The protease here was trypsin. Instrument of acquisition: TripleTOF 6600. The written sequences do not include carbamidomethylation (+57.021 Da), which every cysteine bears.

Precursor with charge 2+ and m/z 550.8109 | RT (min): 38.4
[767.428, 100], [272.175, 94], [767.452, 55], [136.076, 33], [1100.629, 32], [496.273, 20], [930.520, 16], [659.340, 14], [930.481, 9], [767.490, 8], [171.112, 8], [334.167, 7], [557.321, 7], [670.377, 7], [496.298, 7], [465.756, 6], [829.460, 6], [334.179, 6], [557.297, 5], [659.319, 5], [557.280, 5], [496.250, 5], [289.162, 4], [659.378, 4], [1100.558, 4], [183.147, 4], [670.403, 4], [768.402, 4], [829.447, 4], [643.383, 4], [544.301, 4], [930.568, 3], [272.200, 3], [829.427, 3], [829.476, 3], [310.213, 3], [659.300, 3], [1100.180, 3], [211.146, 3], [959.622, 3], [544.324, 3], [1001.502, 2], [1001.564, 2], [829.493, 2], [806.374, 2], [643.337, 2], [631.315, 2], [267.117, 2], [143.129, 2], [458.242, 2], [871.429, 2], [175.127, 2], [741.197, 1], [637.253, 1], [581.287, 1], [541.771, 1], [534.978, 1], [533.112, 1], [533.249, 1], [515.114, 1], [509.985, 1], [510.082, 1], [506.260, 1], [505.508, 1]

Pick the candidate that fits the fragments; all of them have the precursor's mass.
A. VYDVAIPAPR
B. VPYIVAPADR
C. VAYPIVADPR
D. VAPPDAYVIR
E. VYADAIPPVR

(C)

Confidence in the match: 99%
Assigned peaks: 272.175: y2, 458.242: y4, 557.297: y5, 670.377: y6, 767.452: y7, 930.520: y8, 465.756: y8^2+, 171.112: b2, 334.179: b3, 643.383: b6, 829.447: b8, 211.146: internal PI, 310.213: internal PIV, 136.076: imm. Y